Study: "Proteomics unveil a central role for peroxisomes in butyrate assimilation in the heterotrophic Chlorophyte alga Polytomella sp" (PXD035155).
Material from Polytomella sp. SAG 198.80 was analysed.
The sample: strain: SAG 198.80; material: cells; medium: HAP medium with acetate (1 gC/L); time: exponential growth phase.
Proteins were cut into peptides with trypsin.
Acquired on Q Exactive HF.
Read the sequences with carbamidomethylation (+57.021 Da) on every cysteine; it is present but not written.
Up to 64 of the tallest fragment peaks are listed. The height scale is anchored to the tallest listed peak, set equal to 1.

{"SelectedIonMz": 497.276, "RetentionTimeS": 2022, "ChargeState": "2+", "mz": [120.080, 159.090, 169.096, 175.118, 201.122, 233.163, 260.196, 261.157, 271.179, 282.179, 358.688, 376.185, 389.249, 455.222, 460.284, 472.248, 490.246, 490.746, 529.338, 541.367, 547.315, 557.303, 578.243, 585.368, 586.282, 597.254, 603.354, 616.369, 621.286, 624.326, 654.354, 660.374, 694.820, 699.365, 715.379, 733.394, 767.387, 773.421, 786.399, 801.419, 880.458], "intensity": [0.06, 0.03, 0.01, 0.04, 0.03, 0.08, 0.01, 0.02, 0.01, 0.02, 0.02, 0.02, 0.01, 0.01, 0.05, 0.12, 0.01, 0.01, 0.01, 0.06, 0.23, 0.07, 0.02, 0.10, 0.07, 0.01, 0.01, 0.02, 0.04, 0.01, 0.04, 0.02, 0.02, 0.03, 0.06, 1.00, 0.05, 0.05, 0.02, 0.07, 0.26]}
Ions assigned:
m/z 175.118: y1 +R
m/z 389.249: y3 +TI
m/z 460.284: y4 +A
m/z 547.315: y5 +S
m/z 733.394: y6 +W
m/z 880.458: y7 +F
m/z 261.157: b2 +IF
m/z 715.379: y6-H2O
m/z 358.688: y6-NH3^2
m/z 801.419: b7-H2O
m/z 233.163: a2
m/z 120.080: Imm-F
m/z 159.090: Imm-W
Leading candidate: IFWSATIR
Conf.: confident, 99%
Formula: C48H72N12O11 | Calculated mass: 992.5444 Da | Explained intensity: 68% | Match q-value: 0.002 | Precursor neutral mass: 992.537 Da | Order taken from the database: T6-I7